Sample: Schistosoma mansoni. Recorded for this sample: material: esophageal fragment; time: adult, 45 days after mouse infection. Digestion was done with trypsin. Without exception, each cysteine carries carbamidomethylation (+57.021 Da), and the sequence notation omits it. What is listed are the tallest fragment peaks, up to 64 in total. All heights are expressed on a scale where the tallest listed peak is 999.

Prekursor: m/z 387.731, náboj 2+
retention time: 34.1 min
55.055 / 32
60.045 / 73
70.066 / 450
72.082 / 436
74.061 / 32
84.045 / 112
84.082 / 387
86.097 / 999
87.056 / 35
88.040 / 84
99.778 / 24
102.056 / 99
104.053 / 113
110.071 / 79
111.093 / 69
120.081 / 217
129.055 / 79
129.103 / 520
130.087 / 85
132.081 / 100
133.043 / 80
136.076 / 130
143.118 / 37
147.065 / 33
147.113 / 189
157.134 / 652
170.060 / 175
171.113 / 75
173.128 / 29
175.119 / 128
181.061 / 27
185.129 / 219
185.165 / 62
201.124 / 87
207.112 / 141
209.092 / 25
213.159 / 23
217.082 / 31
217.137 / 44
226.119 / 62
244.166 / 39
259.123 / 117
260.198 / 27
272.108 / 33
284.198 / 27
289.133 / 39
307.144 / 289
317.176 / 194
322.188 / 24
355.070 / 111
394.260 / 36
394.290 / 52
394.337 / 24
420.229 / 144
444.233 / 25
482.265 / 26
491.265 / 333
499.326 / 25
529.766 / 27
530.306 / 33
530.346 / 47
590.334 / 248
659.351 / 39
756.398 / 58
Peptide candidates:
  ALVALCK 99%
Mods: only the fixed ones | Elemental formula: C34H63N9O9S | Calculated monoisotopic mass: 773.4469 Da | Share of listed intensity explained: 58% | Cleavages seen: 5 of 6 | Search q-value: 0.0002 | Observed mass: 773.447 Da | Residues whose order the peaks leave open: A1-L2
Labelled peaks: y1 (147.11), y2 (307.14), y3 (420.23), y4 (491.27), y5 (590.33), b2 (185.13), b3 (284.20), y1-H2O (129.10), y1-NH3 (130.09), y2-H2O (289.13), a2 (157.13), int. VA-CO (143.12), int. VA (171.11), int. LV-CO (185.17), int. LV (213.16), V immonium (72.08), K-NH3 immonium (84.08), L/I immonium (86.10), C(cam) immonium (133.04)